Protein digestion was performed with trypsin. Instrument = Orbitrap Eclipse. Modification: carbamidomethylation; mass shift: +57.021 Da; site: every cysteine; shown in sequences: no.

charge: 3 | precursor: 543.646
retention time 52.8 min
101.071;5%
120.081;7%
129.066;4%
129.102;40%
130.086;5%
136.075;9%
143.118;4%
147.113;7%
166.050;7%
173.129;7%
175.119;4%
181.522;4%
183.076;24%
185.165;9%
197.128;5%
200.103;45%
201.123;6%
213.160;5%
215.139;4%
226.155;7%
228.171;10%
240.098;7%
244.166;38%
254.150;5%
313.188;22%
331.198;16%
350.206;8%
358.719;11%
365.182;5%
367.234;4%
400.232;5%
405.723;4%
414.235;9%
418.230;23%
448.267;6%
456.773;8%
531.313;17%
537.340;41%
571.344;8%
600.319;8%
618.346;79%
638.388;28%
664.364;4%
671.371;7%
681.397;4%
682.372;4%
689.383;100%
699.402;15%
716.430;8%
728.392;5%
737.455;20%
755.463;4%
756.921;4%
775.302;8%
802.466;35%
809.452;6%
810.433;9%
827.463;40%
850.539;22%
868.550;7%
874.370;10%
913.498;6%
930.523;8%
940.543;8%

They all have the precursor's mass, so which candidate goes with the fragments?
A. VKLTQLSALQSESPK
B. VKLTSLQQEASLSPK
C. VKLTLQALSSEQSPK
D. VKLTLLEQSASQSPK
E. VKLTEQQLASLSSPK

Pick E, VKLTEQQLASLSSPK.

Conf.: 0.99
Fragment ions: Imm-Q at 101.071; y1-18 at 129.102; y1-17 at 130.086; y1 at 147.113; internal SL-28 at 173.129; internal LT-18 at 197.128; internal SL at 201.123; internal LT at 215.139; y2-18 at 226.155; b2 at 228.171; y2 at 244.166; y3-18 at 313.188; y3 at 331.198; b6^2+ at 350.206; b7-17^2+ at 405.723; b7^2+ at 414.235; y4 at 418.230; y5 at 531.313; b5 at 571.344; y6 at 618.346; y7-18 at 671.371; b6-18 at 681.397; b6-17 at 682.372; y7 at 689.383; b6 at 699.402; y14-17^2+ at 756.921; y8 at 802.466; b7-18 at 809.452; b7-17 at 810.433; b7 at 827.463; y9-17 at 913.498; y9 at 930.523; b8 at 940.543